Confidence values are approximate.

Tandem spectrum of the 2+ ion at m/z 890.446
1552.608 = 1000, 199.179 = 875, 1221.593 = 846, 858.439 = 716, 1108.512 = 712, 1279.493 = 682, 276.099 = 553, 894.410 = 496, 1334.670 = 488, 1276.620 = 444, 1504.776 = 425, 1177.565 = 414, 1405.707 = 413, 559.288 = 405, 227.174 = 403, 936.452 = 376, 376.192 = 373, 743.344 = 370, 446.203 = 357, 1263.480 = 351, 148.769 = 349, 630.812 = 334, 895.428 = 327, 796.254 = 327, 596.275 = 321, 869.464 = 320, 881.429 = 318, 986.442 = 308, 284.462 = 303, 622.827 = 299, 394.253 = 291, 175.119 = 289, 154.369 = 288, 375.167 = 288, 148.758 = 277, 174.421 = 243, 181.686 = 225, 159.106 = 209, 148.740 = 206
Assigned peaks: 175.119 is y(1); 276.099 is b(2); 375.167 is b(3); 446.203 is b(4); 559.288 is b(5); 858.439 is p-64(2+); 881.429 is p-18(2+); 894.410 is y(7); 1108.512 is y(9); 1221.593 is y(10); 1334.670 is y(11); 1405.707 is y(12); 1504.776 is y(13)
Ranked matches:
  (cam)-AM(ox)VALIDVFHQYSGR	90%
Modified residues: carbamidomethylation on the N-terminus and oxidation on M2
Explained intensity: 39%
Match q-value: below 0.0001
Organism: Homo sapiens
Neutral mass: 1778.877 Da
Order taken from the database: A1-M2, D7-V8, F9-G14

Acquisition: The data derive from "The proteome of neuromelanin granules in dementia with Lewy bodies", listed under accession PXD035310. The sample analysed here came from Homo sapiens. Enzyme used for proteolysis: trypsin. Instrument used: Orbitrap Fusion Lumos. Fragmentation used: HCD.